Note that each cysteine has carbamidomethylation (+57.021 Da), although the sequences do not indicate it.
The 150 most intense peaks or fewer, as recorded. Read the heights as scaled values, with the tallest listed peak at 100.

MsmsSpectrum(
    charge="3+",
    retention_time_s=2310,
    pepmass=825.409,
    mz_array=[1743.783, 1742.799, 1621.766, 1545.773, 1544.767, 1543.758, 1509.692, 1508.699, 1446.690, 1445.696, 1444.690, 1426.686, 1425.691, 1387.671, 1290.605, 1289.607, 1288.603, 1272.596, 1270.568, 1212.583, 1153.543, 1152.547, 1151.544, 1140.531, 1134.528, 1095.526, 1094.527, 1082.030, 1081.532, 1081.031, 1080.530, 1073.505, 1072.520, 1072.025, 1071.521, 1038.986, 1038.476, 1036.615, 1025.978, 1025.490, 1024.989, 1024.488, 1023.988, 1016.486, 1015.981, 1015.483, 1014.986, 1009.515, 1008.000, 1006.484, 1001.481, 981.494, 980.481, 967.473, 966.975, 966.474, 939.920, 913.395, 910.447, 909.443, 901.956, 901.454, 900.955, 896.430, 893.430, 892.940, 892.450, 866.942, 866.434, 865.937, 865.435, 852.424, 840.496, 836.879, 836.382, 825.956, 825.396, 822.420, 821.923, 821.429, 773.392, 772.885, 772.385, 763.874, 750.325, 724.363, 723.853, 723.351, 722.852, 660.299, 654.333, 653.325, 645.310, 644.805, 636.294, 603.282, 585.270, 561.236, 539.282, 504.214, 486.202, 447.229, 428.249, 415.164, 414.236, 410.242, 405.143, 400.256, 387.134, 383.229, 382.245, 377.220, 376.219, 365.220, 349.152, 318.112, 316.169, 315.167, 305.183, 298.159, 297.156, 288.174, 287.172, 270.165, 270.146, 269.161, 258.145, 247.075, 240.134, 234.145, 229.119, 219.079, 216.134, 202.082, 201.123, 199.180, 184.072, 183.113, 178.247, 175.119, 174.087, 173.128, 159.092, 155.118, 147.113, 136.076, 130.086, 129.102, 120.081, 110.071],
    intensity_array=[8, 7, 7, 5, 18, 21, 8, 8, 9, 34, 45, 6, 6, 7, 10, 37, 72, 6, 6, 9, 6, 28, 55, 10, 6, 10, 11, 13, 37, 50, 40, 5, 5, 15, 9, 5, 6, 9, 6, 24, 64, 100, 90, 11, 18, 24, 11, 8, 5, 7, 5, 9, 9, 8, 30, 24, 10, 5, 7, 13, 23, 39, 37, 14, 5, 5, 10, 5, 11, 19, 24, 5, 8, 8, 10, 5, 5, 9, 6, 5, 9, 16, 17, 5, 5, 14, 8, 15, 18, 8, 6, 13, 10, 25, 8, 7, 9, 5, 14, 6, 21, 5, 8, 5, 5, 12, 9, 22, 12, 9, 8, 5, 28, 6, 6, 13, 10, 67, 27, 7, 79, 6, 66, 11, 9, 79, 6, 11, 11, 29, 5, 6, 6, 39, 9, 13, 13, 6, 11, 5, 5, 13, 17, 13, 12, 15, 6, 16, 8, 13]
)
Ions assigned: 147.11 -> y_1+, 234.15 -> y_2+, 305.18 -> y_3+, 376.22 -> y_4+, 539.28 -> y_5+, 270.15 -> y_5++, 653.33 -> y_6+, 852.42 -> y_8+, 909.44 -> y_9+, 980.48 -> y_10+, 1094.53 -> y_11+, 1151.54 -> y_12+, 1288.60 -> y_13+, 644.81 -> y_13++, 1387.67 -> y_14+, 1444.69 -> y_15+, 722.85 -> y_15++, 1543.76 -> y_16+, 772.39 -> y_16++, 821.92 -> y_17++, 865.44 -> y_18++, 900.96 -> y_19++, 966.47 -> y_20++, 1023.99 -> y_21++, 1080.53 -> y_22++, 202.08 -> b_3+, 315.17 -> b_4+, 428.25 -> b_5+, 129.10 -> y_1-H2O+, 130.09 -> y_1-NH3+, 216.13 -> y_2-H2O+, 287.17 -> y_3-H2O+, 636.29 -> y_6-NH3+, 1134.53 -> y_12-NH3+, 763.87 -> y_16-NH3++, 1014.99 -> y_21-H2O++, 1015.48 -> y_21-NH3++, 1071.52 -> y_22-H2O++, 1072.03 -> y_22-NH3++, 184.07 -> b_3-H2O+, 297.16 -> b_4-H2O+, 410.24 -> b_5-H2O+, 174.09 -> a_3+, 400.26 -> a_5+, 173.13 -> int SI-CO, 183.11 -> int SI-H2O, 201.12 -> int SI, 219.08 -> int N(+0.98)M-CO, 229.12 -> int IN(+0.98), 240.13 -> int GSI-H2O, 247.08 -> int N(+0.98)M, 258.15 -> int GSI, 318.11 -> int N(+0.98)MA, 349.15 -> int ANY, 405.14 -> int N(+0.98)MAS, 110.07 -> imm H, 136.08 -> imm Y, 288.17 -> y_3-H2O+ isotope, 298.16 -> b_4-H2O+ isotope, 316.17 -> b_4+ isotope, 377.22 -> y_4+ isotope, 645.31 -> y_13++ isotope, 654.33 -> y_6+ isotope, 723.35 -> y_15++ isotope, 723.85 -> y_15++ 2nd isotope, 772.89 -> y_16++ isotope, 773.39 -> y_16++ 2nd isotope, 822.42 -> y_17++ isotope, 865.94 -> y_18++ isotope, 866.43 -> y_18++ 2nd isotope, 866.94 -> y_18++ 3rd isotope, 901.45 -> y_19++ isotope, 901.96 -> y_19++ 2nd isotope, 910.45 -> y_9+ isotope, 966.98 -> y_20++ isotope, 967.47 -> y_20++ 2nd isotope, 1015.98 -> y_21-NH3++ isotope, 1016.49 -> y_21-NH3++ 2nd isotope, 1024.49 -> y_21++ isotope, 1024.99 -> y_21++ 2nd isotope, 1025.49 -> y_21++ 3rd isotope, 1072.52 -> y_22-NH3++ isotope, 1081.03 -> y_22++ isotope, 1081.53 -> y_22++ 2nd isotope, 1082.03 -> y_22++ 3rd isotope, 1095.53 -> y_11+ isotope, 1152.55 -> y_12+ isotope, 1153.54 -> y_12+ 2nd isotope, 1289.61 -> y_13+ isotope, 1290.61 -> y_13+ 2nd isotope, 1445.70 -> y_15+ isotope, 1446.69 -> y_15+ 2nd isotope, 1544.77 -> y_16+ isotope, 1545.77 -> y_16+ 2nd isotope
Top hit: GGSIIN(+0.98)MASVVGVHGNAGQANYAASK - very likely
Mods: deamidation on N6 | Molecular formula: C104H168N32O36S | Theoretical neutral mass: 2473.2020 Da | Source protein: 3-oxoacyl-[acyl-carrier-protein] reductase (fabG, A0A0H5BA35) | Residues: 135-160 | Measured neutral mass: 2473.205 Da

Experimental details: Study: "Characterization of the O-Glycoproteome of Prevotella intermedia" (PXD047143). The biological source of the sample is Prevotella intermedia ATCC 25611 = DSM 20706. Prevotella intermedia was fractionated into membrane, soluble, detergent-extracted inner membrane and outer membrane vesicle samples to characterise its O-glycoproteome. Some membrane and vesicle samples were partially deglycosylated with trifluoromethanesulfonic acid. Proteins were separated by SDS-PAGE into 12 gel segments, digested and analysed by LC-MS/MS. Proteolysis: trypsin. Data were collected with HCD fragmentation on Orbitrap Fusion Lumos.